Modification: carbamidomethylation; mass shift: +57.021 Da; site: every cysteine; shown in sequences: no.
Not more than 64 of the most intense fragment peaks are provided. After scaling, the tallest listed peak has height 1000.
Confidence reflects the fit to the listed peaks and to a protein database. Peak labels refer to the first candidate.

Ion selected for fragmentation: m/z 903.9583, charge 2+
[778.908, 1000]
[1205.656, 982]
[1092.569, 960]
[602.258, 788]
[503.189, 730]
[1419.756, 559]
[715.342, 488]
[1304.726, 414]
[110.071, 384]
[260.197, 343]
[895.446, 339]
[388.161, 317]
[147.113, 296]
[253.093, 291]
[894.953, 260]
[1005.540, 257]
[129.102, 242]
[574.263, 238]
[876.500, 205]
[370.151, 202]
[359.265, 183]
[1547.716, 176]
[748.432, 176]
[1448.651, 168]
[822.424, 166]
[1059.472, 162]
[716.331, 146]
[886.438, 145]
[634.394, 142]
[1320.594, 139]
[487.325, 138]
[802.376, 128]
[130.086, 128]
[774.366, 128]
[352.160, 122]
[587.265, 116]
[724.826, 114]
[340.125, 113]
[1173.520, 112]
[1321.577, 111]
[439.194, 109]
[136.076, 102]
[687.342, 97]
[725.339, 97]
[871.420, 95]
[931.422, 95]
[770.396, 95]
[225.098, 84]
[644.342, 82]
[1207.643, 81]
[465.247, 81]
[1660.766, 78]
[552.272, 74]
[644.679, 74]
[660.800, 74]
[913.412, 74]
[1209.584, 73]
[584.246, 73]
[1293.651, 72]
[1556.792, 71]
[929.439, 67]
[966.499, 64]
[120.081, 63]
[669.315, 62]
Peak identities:
ion	m/z
y1	147.113
y2	260.197
y3	359.265
y4	487.325
y5	634.394
y6	748.432
y7	876.500
y8	1005.540
y9	1092.569
y10	1205.656
y11	1304.726
y12	1419.756
y13	1556.792
y13^2	778.908
y14^2	822.424
b3	388.161
b4	503.189
b5	602.258
b6	715.342
b7	802.376
b8	931.422
b9	1059.472
b10	1173.520
b10^2	587.265
b11	1320.594
b11^2	660.800
b12	1448.651
b12^2	724.826
b13	1547.716
b13^2	774.366
y1-H2O	129.102
y1-NH3	130.086
y13-NH3^2	770.396
b3-H2O	370.151
b5-H2O	584.246
b8-H2O	913.412
a5	574.263
parent-H2O^2	894.953
parent-NH3^2	895.446
SH internal	225.098
HD internal	253.093
SHD internal	340.125
HDV internal	352.160
SHDV internal	439.194
HDVL internal	465.247
H immonium	110.071
F immonium	120.081
Y immonium	136.076
Suggested sequence: YSHDVLSEQNFQVLK
Confidence: confident, 99%
Competing matches: none close
Modified residues: none
Theoretical neutral mass: 1805.8948 Da
Mass error: +4.0 ppm
Bonds covered: 14 of 14
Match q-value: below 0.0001
From protein: Zinc finger CCCH-type antiviral protein 1 (Zc3hav1, Q3UPF5)
Species: Mus musculus
Neutral mass: 1805.902 Da

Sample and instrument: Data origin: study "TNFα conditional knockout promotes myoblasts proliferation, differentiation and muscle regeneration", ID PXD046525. Species: Mus musculus. Recorded for this sample: material: primary myoblasts; genotype: floxed control (Tnf flox); time: 2 days differentiation; extract: nuclear protein fraction. Digestion was done with trypsin. Mass spectrometer Orbitrap Exploris 480, fragmentation HCD.